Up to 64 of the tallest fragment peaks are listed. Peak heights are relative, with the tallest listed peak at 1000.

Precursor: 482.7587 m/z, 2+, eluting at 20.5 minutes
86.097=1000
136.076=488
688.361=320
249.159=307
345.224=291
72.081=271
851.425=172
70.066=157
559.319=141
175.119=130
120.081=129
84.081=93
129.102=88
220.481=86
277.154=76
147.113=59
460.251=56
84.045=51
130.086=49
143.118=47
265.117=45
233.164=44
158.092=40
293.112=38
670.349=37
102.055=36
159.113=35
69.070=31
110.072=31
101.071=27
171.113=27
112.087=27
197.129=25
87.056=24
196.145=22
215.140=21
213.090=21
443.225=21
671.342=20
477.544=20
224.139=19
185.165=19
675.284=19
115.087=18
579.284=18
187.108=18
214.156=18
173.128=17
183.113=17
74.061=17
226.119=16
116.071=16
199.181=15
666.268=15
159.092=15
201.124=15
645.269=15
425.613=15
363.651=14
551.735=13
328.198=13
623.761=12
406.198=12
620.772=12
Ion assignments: 175.119: y1+, 345.224: y3+, 460.251: y4+, 559.319: y5+, 688.361: y6+, 851.425: y7+, 277.154: b2+, 406.198: b3+, 158.092: y1-NH3+, 328.198: y3-NH3+, 443.225: y4-NH3+, 670.349: y6-H2O+, 249.159: a2+, 143.118: int GL-CO, 171.113: int GL, 265.117: int YE-CO, 293.112: int YE, 72.081: imm V, 84.045: imm E-H2O, 86.097: imm L/I, 102.055: imm E, 112.087: imm R-NH3, 136.076: imm Y
Peptide call: IYEVDGLR (confidence 99%)
PTMs: none | Chemical formula: C43H69N11O14 | Explained intensity: 73% | Source protein: Pyruvate decarboxylase isozyme 3 (PDC6, P26263) | Position in protein: 37-44 | Order not fixed by the main ion series: G6-L7

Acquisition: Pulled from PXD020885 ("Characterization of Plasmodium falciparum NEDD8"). Species: Saccharomyces cerevisiae. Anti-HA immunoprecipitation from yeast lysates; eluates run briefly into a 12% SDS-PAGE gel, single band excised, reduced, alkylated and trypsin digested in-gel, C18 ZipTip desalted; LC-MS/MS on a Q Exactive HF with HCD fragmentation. Experimental condition: strain: BY4741; material: anti-HA immunoprecipitate of cell lysate; genotype: rub1 deletion expressing HA-tagged yeast Rub1; treatment: anti-HA immunoprecipitation; medium: YPD; extract: in-gel tryptic digest. The proteins had been digested by trypsin. The mass spectrometer used was Q Exactive HF, with HCD as the fragmentation method.